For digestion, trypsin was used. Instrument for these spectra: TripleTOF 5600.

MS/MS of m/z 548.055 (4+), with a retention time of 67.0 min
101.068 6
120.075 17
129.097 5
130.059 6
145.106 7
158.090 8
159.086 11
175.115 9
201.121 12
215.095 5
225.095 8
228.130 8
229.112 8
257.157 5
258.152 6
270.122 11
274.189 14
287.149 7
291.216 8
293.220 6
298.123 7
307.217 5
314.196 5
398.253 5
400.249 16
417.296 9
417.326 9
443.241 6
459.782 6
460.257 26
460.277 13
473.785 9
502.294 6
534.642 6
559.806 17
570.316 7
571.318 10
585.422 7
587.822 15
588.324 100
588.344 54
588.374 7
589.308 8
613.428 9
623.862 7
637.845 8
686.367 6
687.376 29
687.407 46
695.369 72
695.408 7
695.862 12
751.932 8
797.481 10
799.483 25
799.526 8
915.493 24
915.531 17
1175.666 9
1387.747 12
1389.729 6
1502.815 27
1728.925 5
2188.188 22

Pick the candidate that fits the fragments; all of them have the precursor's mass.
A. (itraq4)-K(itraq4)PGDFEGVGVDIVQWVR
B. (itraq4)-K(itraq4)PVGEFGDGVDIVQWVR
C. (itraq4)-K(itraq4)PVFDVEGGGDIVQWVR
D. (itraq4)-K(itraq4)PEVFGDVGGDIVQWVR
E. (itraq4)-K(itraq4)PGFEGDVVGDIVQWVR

Choice B, (itraq4)-K(itraq4)PVGEFGDGVDIVQWVR.

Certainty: confident
Annotation:
588.324 → y4
695.369 → b11++
687.407 → y5
1502.815 → b12
799.483 → b5
915.493 → y7
559.806 → b8++
400.249 → b5++
274.189 → y2
695.862 → y12++
473.785 → b6++
613.428 → b3
637.845 → b10++
158.090 → y1-NH3
585.422 → a3
570.316 → y4-H2O
502.294 → b7++
686.367 → b11-H2O++
1389.729 → b11
443.241 → y3-NH3
257.157 → y2-NH3
307.217 → b3++